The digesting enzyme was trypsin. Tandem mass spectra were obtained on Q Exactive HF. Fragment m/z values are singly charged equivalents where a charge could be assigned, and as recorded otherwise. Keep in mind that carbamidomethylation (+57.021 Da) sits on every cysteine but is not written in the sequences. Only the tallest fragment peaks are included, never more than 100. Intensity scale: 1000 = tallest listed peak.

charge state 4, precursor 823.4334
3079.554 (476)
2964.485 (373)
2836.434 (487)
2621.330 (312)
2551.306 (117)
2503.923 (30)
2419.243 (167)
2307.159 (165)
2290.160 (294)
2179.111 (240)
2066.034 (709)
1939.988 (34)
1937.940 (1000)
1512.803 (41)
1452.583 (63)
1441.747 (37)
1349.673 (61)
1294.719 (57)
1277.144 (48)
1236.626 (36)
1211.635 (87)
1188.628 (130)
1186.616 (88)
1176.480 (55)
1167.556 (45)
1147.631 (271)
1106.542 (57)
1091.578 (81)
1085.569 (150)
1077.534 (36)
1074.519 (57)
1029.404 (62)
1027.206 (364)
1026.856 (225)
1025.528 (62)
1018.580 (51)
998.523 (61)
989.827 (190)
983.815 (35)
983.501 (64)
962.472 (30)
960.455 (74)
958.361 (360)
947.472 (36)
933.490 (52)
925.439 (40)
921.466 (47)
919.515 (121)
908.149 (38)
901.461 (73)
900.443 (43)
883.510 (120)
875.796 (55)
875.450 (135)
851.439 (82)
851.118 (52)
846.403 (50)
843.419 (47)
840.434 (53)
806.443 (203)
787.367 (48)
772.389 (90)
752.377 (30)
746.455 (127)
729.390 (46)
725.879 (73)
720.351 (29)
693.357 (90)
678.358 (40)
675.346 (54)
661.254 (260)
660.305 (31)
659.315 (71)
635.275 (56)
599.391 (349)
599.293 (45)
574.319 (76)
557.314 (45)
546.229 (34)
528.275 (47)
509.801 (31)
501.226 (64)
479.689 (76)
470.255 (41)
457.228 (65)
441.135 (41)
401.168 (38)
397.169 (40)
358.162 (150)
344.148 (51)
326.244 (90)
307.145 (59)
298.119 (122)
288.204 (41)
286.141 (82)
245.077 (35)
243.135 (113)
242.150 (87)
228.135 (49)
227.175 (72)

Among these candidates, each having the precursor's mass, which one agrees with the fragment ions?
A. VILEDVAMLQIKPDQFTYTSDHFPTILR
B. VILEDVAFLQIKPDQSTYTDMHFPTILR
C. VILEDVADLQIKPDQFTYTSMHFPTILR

A (VILEDVAMLQIKPDQFTYTSDHFPTILR). Matched ions (b and y): 19 for A, 9 for B and 9 for C.

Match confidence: 99%
Peak labels:
  286.141 internal-DVA
  288.204 y2
  326.244 b3
  344.148 internal-EDV
  358.162 internal-LED
  457.228 internal-LEDV
  599.391 y5
  675.346 y11²⁺
  725.879 y12²⁺
  746.455 y6
  851.118 y21³⁺
  883.510 y7
  960.455 y16-H2O²⁺
  998.523 y8
  1026.856 y26³⁺
  1085.569 y9
  1186.616 y10
  1349.673 y11
  1937.940 y16
  2066.034 y17
  2179.111 y18
  2290.160 y19-NH3
  2307.159 y19
  2551.306 y21
  2836.434 y24